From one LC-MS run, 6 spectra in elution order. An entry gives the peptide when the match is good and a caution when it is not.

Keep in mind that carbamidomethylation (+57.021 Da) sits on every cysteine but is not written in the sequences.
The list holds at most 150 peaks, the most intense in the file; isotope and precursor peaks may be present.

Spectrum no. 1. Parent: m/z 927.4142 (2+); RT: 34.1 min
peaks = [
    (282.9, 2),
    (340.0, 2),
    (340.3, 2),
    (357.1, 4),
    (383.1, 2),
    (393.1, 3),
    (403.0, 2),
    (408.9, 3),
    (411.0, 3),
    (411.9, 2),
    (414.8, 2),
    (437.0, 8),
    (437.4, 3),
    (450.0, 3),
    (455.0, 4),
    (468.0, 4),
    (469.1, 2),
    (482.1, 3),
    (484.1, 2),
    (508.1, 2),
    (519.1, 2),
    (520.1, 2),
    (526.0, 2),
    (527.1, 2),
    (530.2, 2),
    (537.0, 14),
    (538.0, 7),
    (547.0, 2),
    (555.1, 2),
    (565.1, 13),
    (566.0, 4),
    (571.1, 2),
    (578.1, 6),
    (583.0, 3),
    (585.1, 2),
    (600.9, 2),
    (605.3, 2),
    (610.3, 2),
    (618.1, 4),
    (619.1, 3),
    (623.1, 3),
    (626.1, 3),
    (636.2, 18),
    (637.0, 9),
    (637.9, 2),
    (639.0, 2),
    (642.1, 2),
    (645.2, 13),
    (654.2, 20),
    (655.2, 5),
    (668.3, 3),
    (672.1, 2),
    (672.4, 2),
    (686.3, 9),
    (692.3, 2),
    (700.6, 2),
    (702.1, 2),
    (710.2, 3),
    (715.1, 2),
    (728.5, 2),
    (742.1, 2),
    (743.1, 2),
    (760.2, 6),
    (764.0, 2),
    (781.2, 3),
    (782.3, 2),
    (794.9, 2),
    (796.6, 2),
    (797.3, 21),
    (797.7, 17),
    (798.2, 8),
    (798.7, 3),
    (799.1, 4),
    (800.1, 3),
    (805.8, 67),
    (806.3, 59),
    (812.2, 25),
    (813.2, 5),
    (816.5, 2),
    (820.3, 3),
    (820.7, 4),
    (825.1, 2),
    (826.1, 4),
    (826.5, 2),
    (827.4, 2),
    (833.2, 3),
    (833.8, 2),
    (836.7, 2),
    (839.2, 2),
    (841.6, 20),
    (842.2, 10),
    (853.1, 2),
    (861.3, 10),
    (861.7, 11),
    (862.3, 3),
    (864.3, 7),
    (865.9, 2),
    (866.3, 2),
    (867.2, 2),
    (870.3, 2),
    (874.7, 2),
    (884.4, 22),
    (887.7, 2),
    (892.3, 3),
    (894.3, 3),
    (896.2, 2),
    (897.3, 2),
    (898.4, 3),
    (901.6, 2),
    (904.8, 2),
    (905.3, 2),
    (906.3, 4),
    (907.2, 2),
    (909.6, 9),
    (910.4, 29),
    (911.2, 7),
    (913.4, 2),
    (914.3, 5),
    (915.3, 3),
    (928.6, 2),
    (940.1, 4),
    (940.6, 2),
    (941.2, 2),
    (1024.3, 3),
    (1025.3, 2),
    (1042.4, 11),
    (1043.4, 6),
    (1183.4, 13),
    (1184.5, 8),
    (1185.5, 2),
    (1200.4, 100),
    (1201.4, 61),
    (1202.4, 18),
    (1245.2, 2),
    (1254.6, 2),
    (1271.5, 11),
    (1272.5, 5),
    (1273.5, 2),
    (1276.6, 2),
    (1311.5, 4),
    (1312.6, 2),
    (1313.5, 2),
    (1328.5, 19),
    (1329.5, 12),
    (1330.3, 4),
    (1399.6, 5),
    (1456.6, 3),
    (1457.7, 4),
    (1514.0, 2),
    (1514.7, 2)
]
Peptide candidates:
1) GDAPGGAGAPYQPHPGGYAN (prob. 99%)
Monoisotopic mass: 1852.8129 Da; Explained intensity: 49%; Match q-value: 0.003
Ions assigned:
1200.4,y_11
805.8,y_17++
1201.4,y_11 isotope
812.2,y_8
654.2,b_9
841.6,y_18++
1328.5,y_13
636.2,b_9-H2O
565.1,b_8-H2O
1183.4,y_11-NH3
1329.5,y_13 isotope
1271.5,y_12
1042.4,b_12
861.3,b_19++
637.0,b_9-H2O isotope
437.0,b_6-H2O
1184.5,y_11-NH3 isotope
1043.4,b_12 isotope
578.1,y_6
655.2,b_9 isotope
813.2,y_8 isotope
1399.6,y_14
914.3,b_11
1272.5,y_12 isotope
455.0,b_6
1311.5,y_13-NH3
566.0,b_8-H2O isotope
583.0,b_8
1024.3,b_12-H2O
1456.6,y_15
915.3,b_11 isotope
1312.6,y_13-NH3 isotope

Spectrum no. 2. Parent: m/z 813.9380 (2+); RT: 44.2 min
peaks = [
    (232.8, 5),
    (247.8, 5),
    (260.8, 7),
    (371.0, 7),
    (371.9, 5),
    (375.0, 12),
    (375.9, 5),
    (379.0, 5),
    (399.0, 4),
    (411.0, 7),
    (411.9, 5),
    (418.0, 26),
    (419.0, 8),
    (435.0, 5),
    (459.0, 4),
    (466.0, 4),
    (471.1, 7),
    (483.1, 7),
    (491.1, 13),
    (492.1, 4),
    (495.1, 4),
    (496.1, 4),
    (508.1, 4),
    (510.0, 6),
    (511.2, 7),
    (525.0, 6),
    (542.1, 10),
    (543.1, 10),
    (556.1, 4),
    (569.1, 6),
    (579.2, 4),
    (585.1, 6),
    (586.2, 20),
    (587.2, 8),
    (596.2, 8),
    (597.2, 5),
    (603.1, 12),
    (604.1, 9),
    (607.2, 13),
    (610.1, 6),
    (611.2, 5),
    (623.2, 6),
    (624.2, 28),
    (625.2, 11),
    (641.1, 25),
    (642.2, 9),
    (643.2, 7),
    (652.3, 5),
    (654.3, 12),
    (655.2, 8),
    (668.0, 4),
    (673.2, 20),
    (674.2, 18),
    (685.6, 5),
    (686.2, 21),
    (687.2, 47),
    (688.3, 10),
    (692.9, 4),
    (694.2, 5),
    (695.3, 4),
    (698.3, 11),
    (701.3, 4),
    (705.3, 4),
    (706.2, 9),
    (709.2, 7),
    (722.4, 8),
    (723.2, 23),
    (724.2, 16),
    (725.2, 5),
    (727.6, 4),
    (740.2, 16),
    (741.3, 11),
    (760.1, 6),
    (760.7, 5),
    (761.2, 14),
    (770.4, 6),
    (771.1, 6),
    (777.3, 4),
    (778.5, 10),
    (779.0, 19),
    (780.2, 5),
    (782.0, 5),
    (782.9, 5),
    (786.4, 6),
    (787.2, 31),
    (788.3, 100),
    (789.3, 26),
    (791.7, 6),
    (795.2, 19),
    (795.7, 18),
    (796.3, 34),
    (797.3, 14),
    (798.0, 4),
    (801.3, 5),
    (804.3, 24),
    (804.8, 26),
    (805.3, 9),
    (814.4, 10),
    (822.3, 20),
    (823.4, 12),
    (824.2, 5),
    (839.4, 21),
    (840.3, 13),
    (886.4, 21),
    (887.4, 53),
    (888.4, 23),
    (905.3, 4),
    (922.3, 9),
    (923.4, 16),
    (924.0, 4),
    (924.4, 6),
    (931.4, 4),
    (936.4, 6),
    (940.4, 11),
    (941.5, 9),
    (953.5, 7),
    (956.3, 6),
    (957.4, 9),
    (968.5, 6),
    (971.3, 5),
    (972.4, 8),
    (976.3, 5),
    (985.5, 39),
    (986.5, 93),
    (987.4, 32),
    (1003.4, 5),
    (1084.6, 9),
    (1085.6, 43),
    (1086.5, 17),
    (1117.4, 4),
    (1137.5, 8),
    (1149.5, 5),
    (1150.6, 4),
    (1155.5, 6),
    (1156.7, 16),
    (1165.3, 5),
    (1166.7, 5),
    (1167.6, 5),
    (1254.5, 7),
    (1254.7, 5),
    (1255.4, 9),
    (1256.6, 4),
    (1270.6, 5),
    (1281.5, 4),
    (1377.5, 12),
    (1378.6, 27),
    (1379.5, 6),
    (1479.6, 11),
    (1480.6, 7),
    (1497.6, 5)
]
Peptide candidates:
1) LENNAVVVTPVN(+0.98)QTK (prob. 65%)
2) LENNAVVVTPVNQ(+0.98)TK (prob. 25%)
The site of the modification is ambiguous.
Ions assigned for the first candidate:
788.3,y_7
986.5,y_9
887.4,y_8
687.2,y_6
1085.6,y_10
987.4,y_9 isotope
624.2,b_6-NH3
804.8,parent-H2O++
789.3,y_7 isotope
641.1,b_6
723.2,b_7-NH3
888.4,y_8 isotope
839.4,b_8
822.3,b_8-NH3
1086.5,y_10 isotope
740.2,b_7
923.4,b_9-NH3
1156.7,y_11
491.1,y_4
840.3,b_8 isotope
823.4,b_8-NH3 isotope
625.2,b_6-NH3 isotope
940.4,b_9
542.1,b_5
688.3,y_6 isotope
922.3,b_9-H2O
642.2,b_6 isotope
471.1,b_4
968.5,y_9-H2O
623.2,b_6-H2O
525.0,b_5-NH3
770.4,y_7-H2O
1270.6,y_12
492.1,y_4 isotope

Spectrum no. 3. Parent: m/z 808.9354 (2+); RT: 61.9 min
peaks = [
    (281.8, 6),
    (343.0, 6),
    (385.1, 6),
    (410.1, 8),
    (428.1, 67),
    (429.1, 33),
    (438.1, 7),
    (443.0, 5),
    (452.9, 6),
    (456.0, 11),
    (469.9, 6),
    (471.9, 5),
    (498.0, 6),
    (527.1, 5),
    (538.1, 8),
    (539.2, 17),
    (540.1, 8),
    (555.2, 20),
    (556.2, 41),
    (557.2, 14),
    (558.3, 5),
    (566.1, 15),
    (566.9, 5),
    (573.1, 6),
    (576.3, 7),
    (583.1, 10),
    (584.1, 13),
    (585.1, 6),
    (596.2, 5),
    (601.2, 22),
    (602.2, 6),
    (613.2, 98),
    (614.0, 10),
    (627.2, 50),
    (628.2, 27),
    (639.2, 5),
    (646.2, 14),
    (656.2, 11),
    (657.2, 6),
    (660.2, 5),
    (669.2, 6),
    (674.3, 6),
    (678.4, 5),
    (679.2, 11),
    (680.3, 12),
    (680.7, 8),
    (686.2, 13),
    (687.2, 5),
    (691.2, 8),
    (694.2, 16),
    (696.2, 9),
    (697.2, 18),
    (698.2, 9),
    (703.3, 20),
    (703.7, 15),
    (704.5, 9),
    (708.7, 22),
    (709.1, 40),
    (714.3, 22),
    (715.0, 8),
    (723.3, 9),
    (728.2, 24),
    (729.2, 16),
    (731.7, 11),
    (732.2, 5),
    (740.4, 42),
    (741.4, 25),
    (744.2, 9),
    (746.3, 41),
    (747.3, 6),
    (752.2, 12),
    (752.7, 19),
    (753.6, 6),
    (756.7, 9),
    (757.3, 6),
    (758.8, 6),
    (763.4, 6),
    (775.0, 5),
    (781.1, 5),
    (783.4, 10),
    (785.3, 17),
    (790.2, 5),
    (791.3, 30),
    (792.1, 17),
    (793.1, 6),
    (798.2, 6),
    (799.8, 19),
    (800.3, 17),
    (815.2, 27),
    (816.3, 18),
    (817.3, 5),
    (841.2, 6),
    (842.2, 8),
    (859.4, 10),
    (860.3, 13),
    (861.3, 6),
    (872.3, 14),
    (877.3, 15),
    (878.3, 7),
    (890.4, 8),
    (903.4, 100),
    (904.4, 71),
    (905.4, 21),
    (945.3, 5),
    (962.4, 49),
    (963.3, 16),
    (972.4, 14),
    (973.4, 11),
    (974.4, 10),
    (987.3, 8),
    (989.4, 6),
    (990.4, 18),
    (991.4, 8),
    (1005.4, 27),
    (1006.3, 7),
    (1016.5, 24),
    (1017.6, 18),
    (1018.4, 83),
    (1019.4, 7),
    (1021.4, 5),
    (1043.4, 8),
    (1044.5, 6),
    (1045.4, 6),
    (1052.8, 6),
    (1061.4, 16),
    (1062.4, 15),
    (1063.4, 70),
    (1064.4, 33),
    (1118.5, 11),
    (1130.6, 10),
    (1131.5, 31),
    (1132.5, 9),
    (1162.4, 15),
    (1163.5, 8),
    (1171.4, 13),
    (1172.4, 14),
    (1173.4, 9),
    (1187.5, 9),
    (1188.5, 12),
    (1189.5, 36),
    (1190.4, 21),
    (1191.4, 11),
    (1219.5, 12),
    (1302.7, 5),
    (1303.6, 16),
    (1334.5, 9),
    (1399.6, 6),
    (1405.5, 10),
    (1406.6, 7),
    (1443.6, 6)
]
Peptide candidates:
1) ISGGN(+0.98)GNIYLAQPLAK (prob. 70%)
2) ISGGNGN(+0.98)IYLAQPLAK (prob. 30%)
The site of the modification is ambiguous.
Ions assigned for the first candidate:
903.4,y_8
904.4,y_8 isotope
428.1,y_4
627.2,y_6
740.4,y_7
556.2,y_5
709.1,y_14++
1189.5,b_12
628.2,y_6 isotope
741.4,y_7 isotope
1016.5,y_9
714.3,b_8
601.2,b_7
1190.4,b_12 isotope
799.8,parent-H2O++
1017.6,y_9 isotope
990.4,b_10
539.2,y_5-NH3
1061.4,b_11
877.3,b_9
1172.4,b_12-NH3
972.4,b_10-H2O
557.2,y_5 isotope
584.1,b_7-NH3
1171.4,b_12-H2O
680.3,y_13++
583.1,b_7-H2O
859.4,b_9-H2O
1130.6,y_10
1173.4,b_12-NH3 isotope
1187.5,y_11
723.3,y_7-NH3
696.2,b_8-H2O
1043.4,b_11-H2O
991.4,b_10 isotope
540.1,y_5-NH3 isotope
410.1,y_4-H2O
878.3,b_9 isotope
602.2,b_7 isotope
585.1,b_7-NH3 isotope
573.1,a_7
1302.7,y_12

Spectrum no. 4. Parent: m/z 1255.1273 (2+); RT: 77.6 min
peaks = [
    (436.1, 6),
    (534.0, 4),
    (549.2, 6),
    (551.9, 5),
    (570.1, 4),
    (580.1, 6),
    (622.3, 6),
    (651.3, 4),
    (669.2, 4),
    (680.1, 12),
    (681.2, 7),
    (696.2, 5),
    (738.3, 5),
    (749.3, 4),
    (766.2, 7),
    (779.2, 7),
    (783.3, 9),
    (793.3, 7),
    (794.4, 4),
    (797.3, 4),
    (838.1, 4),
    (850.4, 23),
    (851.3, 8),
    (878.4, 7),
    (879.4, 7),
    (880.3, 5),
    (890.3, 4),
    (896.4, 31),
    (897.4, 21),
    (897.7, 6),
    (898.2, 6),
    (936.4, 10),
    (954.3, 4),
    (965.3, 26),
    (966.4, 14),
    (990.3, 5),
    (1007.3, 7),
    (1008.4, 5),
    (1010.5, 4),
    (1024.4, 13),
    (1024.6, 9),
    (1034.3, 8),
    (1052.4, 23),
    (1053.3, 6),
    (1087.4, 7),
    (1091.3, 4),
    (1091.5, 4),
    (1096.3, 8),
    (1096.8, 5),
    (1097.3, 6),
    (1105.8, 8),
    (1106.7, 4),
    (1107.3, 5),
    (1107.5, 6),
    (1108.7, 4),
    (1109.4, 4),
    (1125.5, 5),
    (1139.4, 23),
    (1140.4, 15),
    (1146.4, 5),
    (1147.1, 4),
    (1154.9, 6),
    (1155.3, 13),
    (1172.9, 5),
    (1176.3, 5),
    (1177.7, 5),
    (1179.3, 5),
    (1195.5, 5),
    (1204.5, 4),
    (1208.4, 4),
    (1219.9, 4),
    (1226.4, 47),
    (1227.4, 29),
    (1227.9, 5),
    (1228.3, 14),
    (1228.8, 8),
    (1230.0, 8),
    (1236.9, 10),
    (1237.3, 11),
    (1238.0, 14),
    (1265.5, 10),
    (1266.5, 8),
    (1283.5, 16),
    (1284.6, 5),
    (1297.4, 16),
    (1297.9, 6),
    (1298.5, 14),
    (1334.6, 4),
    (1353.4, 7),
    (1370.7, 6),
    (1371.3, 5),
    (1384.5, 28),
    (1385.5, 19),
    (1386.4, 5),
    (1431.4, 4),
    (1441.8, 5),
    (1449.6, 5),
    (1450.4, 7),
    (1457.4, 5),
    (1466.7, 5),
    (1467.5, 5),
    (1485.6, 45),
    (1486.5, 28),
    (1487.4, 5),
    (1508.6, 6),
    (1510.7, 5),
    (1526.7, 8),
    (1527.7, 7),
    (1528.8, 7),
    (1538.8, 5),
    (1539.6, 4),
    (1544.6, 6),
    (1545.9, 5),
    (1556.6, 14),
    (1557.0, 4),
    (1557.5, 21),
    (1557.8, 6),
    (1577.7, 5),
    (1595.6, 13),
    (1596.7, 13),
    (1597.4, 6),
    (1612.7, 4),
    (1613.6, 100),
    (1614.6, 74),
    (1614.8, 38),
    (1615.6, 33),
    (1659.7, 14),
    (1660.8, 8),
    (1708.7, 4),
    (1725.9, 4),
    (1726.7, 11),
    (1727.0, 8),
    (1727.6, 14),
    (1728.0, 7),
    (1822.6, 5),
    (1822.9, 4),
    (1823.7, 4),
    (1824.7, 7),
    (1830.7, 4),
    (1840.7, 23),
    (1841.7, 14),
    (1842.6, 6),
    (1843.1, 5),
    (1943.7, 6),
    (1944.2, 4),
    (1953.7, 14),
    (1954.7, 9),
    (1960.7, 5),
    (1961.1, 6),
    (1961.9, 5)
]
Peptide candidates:
1) VTVQQLNIGATSASSSN(+0.98)GLMLSSDK (prob. 98%)
Monoisotopic mass: 2508.2377 Da; Explained intensity: 59%; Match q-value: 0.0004
Ions assigned:
1613.6,y_17
1614.6,y_17 isotope
1226.4,y_12
1485.6,y_15
896.4,b_8
1227.4,y_12 isotope
1384.5,y_14
1486.5,y_15 isotope
965.3,y_9
1052.4,y_10
1139.4,y_11
850.4,y_8
1840.7,y_19
897.4,b_8 isotope
1385.5,y_14 isotope
1283.5,b_13
1297.4,y_13
1140.4,y_11 isotope
966.4,y_9 isotope
1953.7,y_20
1659.7,b_17
1556.6,y_16
1841.7,y_19 isotope
1024.4,b_10
1595.6,y_17-H2O
1596.7,y_17-H2O isotope
680.1,y_6
1726.7,y_18
1265.5,b_13-H2O
936.4,b_9-NH3
1954.7,y_20 isotope
783.3,b_7
851.3,y_8 isotope
1660.8,b_17 isotope
1034.3,y_10-H2O
1526.7,b_16-H2O
766.2,b_7-NH3
879.4,b_8-NH3
793.3,y_7
878.4,b_8-H2O
1053.3,y_10 isotope
436.1,y_4
1107.5,b_11-H2O
549.2,y_5
1943.7,b_20-NH3
1370.7,b_14
1544.6,b_16
1960.7,b_20
1125.5,b_11
1284.6,b_13 isotope
1195.5,b_12-NH3
669.2,b_6
794.4,y_7 isotope
1208.4,y_12-H2O
1108.7,b_11-H2O isotope
1708.7,y_18-H2O
651.3,b_6-H2O

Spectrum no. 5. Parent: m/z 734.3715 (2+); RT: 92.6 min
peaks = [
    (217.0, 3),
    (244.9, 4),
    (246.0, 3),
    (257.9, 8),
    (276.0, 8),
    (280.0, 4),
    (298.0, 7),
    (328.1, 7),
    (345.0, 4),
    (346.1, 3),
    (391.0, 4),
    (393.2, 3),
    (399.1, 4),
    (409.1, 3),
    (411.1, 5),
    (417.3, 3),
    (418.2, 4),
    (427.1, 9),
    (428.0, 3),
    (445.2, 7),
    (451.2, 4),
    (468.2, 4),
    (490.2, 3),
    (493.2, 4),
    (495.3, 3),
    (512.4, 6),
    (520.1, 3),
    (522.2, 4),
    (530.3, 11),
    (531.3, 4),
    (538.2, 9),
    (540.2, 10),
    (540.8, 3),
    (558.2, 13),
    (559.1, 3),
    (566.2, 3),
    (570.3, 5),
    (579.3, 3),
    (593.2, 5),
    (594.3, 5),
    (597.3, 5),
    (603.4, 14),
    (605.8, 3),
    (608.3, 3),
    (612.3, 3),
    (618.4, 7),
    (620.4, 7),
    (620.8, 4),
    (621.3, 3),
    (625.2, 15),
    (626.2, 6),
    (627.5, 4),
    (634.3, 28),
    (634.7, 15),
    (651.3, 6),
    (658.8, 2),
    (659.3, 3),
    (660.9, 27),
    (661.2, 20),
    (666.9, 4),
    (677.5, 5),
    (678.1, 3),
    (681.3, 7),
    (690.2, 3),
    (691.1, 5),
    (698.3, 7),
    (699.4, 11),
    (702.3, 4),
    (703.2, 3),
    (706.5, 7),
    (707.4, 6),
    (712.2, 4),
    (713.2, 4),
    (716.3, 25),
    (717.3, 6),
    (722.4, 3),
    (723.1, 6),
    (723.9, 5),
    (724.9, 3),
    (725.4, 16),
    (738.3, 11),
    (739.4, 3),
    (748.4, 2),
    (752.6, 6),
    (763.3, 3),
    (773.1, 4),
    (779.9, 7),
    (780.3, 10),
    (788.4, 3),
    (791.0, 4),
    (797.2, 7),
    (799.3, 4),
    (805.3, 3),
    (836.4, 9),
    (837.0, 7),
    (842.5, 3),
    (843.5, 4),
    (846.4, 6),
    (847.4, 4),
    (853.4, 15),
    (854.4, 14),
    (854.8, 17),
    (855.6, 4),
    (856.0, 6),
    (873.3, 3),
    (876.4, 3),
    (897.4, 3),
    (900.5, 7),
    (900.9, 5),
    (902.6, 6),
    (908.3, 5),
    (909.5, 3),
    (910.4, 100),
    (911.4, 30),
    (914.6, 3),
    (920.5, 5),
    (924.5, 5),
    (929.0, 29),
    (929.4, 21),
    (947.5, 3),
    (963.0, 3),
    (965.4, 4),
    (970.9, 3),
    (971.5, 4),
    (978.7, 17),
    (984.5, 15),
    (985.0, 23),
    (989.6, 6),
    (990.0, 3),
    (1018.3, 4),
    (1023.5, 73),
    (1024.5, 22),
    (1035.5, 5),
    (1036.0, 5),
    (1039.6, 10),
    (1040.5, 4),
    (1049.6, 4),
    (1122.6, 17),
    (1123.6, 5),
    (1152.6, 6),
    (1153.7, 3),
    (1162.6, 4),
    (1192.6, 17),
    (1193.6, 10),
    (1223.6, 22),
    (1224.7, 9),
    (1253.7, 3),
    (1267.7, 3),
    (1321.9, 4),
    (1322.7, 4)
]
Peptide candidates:
1) FPTVLGDISFDEK (prob. 99%)
Monoisotopic mass: 1466.7293 Da; Explained intensity: 42%; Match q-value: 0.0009
Ions assigned:
910.4,y_8
1023.5,y_9
911.4,y_8 isotope
660.9,y_12++
1223.6,y_11
1024.5,y_9 isotope
1122.6,y_10
1192.6,b_11
725.4,parent-H2O++
625.2,y_5
853.4,y_7
603.4,y_11-H2O++
558.2,b_5
530.3,a_5
738.3,y_6
1193.6,b_11 isotope
540.2,b_5-H2O
538.2,y_4
427.1,b_4-H2O or y_7++
836.4,y_7-NH3
1224.7,y_11 isotope
276.0,y_2
328.1,b_3-H2O
445.2,b_4
626.2,y_5 isotope
597.3,b_6-H2O
1123.6,y_10 isotope
559.1,b_5 isotope
417.3,a_4
608.3,y_5-NH3
739.4,y_6 isotope

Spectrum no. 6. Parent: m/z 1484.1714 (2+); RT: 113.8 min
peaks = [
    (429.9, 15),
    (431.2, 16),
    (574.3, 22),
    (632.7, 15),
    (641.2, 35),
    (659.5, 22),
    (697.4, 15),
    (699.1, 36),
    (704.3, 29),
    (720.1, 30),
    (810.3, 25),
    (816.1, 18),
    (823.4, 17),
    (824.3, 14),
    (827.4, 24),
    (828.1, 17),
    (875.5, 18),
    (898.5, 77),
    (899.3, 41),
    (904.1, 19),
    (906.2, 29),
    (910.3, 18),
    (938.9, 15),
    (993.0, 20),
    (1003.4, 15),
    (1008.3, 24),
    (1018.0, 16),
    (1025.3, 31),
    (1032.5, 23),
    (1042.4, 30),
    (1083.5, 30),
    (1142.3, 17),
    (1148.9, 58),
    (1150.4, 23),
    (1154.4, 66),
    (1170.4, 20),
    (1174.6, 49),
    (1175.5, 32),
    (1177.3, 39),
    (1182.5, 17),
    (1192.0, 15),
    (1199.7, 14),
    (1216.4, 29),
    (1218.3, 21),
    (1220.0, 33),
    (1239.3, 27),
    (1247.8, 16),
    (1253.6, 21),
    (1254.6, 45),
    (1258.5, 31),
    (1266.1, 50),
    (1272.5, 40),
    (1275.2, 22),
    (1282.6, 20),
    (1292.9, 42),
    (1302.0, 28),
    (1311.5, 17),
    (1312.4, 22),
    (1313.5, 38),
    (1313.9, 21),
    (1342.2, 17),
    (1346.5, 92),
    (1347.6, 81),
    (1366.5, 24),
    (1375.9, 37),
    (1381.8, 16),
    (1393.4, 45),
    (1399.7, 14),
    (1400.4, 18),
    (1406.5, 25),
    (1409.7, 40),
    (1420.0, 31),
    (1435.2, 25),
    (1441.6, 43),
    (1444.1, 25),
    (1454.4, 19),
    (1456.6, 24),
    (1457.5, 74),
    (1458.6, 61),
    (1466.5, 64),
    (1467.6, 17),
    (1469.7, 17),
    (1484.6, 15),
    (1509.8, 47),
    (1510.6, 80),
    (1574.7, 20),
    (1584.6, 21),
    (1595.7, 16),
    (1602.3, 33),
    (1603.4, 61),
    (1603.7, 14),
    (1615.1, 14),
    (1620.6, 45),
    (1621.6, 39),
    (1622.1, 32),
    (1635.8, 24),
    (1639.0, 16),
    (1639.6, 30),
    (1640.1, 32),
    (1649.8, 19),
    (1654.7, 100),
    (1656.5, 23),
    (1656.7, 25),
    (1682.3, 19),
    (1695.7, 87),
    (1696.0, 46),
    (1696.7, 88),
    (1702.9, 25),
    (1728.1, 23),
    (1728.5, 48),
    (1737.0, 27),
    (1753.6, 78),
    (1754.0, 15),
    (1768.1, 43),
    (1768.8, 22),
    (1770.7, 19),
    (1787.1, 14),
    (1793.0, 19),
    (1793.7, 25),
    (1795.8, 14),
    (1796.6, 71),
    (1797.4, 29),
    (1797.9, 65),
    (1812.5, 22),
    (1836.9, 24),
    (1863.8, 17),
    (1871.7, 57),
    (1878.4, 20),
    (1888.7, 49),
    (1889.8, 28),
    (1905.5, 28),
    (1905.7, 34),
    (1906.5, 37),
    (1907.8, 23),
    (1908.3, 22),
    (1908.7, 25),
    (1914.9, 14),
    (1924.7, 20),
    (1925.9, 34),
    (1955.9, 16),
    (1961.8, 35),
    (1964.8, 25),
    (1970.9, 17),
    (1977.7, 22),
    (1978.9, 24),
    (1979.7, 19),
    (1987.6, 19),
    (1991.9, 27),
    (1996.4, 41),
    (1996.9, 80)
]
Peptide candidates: none found

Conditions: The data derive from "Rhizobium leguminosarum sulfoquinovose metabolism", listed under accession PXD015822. Taxonomy: Rhizobium cf. leguminosarum. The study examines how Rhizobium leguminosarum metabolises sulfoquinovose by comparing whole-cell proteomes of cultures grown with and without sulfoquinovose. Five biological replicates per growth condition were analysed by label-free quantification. Sample conditions: material: whole cell lysate; treatment: sulfoquinovose. Protease: trypsin. MS/MS on LTQ Orbitrap Elite, fragmentation by CID. The fragment scans are low resolution (about ±0.5 m/z).